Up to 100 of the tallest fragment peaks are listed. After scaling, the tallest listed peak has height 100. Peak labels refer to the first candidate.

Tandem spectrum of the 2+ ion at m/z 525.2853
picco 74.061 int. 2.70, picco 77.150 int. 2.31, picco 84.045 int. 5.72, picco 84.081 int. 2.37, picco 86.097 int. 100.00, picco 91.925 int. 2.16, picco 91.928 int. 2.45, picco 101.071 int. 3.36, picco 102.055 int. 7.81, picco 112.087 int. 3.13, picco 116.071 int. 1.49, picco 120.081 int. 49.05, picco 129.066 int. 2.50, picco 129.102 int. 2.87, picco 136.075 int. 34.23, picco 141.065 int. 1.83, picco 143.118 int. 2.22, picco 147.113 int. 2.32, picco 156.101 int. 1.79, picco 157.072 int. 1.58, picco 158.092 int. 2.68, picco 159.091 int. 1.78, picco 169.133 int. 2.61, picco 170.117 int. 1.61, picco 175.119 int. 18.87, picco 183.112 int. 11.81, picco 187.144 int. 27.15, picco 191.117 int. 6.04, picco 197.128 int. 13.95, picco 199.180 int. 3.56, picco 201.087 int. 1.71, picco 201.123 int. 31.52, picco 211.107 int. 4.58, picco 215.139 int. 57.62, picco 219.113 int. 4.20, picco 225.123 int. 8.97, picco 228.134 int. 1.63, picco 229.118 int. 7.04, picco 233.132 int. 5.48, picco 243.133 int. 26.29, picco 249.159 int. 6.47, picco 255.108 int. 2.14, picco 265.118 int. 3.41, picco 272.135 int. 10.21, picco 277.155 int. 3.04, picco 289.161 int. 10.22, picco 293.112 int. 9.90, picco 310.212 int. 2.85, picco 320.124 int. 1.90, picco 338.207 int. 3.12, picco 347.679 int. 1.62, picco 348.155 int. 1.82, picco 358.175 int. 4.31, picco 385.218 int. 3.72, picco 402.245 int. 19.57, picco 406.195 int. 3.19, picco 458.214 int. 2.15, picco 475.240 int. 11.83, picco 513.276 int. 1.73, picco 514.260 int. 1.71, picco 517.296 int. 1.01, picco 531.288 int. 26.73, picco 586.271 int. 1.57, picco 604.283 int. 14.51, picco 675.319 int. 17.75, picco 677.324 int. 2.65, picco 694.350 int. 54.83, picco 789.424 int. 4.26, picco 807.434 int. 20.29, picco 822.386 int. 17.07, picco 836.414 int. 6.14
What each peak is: 175.119 y1 +R | 289.161 y2 +N | 402.245 y3 +I | 531.288 y4 +E | 694.350 y5 +Y | 347.679 y5++ | 807.434 y6 +I | 243.133 b2 +EL | 158.092 y1-NH3 | 272.135 y2-NH3 | 385.218 y3-NH3 | 513.276 y4-H2O | 514.260 y4-NH3 | 677.324 y5-NH3 | 789.424 y6-H2O | 225.123 b2-H2O | 338.207 b3-H2O | 102.055 a1 | 215.139 a2 | 228.134 IN internal | 249.159 IY-CO internal | 265.118 YE-CO internal | 277.155 IY internal | 293.112 YE internal | 406.195 IYE internal | 84.045 imm. E-H2O | 86.097 imm. L/I | 112.087 imm. R-NH3 | 136.075 imm. Y
Rank 1: ELIYEINR (confidence 99%)
Chemical formula: C47H76N12O15
Precursor error: +0.7 ppm
Cleavages seen: 6 of 7
Species: Acetivibrio thermocellus

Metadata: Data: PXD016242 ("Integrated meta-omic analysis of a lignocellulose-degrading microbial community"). Experimental condition: organism: SEM1b microbial consortium (Ruminiclostridium thermocellum, Coprothermobacter proteolyticus, Methanothermobacter thermautotrophicus and others); material: cells from culture; medium: spruce cellulose medium; time: 18 h. Cleaved with trypsin. Tandem mass spectra were obtained on Q Exactive by means of HCD fragmentation.